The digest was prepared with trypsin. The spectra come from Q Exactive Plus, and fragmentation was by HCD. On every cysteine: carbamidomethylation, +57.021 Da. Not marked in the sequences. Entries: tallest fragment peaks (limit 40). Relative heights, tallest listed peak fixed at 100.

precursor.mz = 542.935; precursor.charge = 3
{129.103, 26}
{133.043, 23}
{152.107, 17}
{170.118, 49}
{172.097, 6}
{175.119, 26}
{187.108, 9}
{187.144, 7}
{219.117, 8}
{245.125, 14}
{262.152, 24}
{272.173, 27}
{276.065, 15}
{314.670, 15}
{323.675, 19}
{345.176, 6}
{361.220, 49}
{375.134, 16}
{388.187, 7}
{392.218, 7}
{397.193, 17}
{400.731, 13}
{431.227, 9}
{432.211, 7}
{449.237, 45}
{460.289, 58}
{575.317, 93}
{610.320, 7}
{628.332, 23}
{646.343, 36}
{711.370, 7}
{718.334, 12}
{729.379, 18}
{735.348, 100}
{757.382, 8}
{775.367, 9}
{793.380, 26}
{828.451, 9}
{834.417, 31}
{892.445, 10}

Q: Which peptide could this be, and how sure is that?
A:
  KTDSK[hydroxyisobutyryl]M[Oxidation]VCDVVSR, high, 90%

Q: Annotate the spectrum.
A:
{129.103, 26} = unassigned
{133.043, 23} = imm(C(cam))
{152.107, 17} = unassigned
{170.118, 49} = unassigned
{172.097, 6} = unassigned
{175.119, 26} = y(1)
{187.108, 9} = int. VS
{187.144, 7} = unassigned
{219.117, 8} = unassigned
{245.125, 14} = y(2)-17
{262.152, 24} = y(2)
{272.173, 27} = unassigned
{276.065, 15} = int. CD
{314.670, 15} = b(5)-18^2
{323.675, 19} = b(5)^2
{345.176, 6} = b(3)
{361.220, 49} = y(3)
{375.134, 16} = int. VCD
{388.187, 7} = b(6)-18^2
{392.218, 7} = unassigned
{397.193, 17} = b(6)^2
{400.731, 13} = unassigned
{431.227, 9} = unassigned
{432.211, 7} = b(4)
{449.237, 45} = unassigned
{460.289, 58} = y(4)
{575.317, 93} = y(5)
{610.320, 7} = unassigned
{628.332, 23} = b(5)-18
{646.343, 36} = b(5)
{711.370, 7} = unassigned
{718.334, 12} = b(12)-17^2
{729.379, 18} = b(6)-64
{735.348, 100} = y(6)
{757.382, 8} = unassigned
{775.367, 9} = b(6)-18
{793.380, 26} = b(6)
{828.451, 9} = b(7)-64
{834.417, 31} = y(7)
{892.445, 10} = b(7)